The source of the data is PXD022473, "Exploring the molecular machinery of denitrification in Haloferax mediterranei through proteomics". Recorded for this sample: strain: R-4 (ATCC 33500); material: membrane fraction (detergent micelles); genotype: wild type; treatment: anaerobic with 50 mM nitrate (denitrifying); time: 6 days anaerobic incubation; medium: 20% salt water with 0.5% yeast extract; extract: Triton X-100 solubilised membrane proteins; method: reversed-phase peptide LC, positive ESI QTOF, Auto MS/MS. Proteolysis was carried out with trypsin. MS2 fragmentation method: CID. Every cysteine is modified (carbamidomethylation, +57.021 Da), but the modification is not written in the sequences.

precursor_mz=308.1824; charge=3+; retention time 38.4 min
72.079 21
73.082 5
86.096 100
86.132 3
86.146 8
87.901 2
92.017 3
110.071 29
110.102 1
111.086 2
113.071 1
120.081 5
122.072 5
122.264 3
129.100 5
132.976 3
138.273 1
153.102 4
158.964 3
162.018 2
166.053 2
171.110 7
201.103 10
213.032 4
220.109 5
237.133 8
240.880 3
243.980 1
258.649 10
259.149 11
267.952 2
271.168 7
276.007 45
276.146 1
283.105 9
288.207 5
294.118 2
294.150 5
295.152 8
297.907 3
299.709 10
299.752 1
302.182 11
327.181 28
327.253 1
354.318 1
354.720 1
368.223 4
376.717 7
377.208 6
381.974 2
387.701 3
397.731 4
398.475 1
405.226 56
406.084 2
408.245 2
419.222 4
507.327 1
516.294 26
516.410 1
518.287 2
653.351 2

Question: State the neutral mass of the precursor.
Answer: From (m/z − 1.00728) × 3 we get 921.525 Da.

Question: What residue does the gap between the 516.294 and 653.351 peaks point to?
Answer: The spacing of 137.057 matches histidine (H), whose residue mass is 137.059.

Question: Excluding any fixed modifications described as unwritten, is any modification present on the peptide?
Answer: None.

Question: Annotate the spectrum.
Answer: Imm-V = 72.079, Imm-L/I = 86.096, Imm-H = 110.071, b(2)-H2O = 153.102, b(2) = 171.110, VH internal = 237.133, y(4)^2+ = 258.649, y(2) = 288.207, precursor-H2O^3+ = 302.182, y(5)^2+ = 327.181, y(6)^2+ = 376.717, y(7)^2+ = 405.226, y(4) = 516.294, y(5) = 653.351

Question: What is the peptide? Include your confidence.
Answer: LGVHPMLR
Reliability: 0.95
Lower-ranked matches: none found

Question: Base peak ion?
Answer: m/z 86.096: Imm-L/I, the immonium ion of leucine or isoleucine.